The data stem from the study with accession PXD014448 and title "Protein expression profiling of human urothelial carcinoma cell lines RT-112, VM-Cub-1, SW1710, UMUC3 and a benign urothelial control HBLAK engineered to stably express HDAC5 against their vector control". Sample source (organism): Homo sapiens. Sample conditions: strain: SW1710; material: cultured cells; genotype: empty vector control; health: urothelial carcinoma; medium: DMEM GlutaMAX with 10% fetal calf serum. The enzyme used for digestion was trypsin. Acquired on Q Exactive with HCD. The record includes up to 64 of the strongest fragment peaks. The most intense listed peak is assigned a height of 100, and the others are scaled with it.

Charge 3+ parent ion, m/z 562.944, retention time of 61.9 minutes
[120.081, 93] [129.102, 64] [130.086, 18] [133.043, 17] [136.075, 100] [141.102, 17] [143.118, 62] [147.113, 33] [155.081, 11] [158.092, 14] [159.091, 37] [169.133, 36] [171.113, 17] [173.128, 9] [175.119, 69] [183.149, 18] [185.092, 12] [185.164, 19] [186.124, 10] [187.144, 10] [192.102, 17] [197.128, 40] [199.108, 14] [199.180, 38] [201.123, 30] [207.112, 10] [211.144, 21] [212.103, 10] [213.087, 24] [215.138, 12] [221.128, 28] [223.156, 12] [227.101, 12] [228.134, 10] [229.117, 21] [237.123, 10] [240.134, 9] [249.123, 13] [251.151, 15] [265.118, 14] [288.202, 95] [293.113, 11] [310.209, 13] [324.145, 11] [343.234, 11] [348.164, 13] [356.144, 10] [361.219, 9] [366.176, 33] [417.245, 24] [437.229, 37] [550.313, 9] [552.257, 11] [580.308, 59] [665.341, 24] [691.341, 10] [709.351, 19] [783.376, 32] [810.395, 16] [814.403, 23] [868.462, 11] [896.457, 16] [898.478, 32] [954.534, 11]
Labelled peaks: {"175.119": "y1 +R", "288.202": "y2 +I", "417.245": "y3 +E", "580.308": "y4 +Y", "709.351": "y5 +E", "810.395": "y6 +T", "437.229": "b3 +LWH", "550.313": "b4 +L", "665.341": "b5 +D", "158.092": "y1-NH3", "691.341": "y5-H2O", "366.176": "internal HLD", "552.257": "internal WHLD", "136.075": "imm Y", "159.091": "imm W"}
Match: LWHLDPDTEYEIR (firm)
PTMs: none
Monoisotopic mass: 1685.8049 Da
Protein: Receptor-type tyrosine-protein phosphatase kappa (PTPRK, Q15262)
Location: 350-362
Taxon: Homo sapiens
Observed mass: 1685.810 Da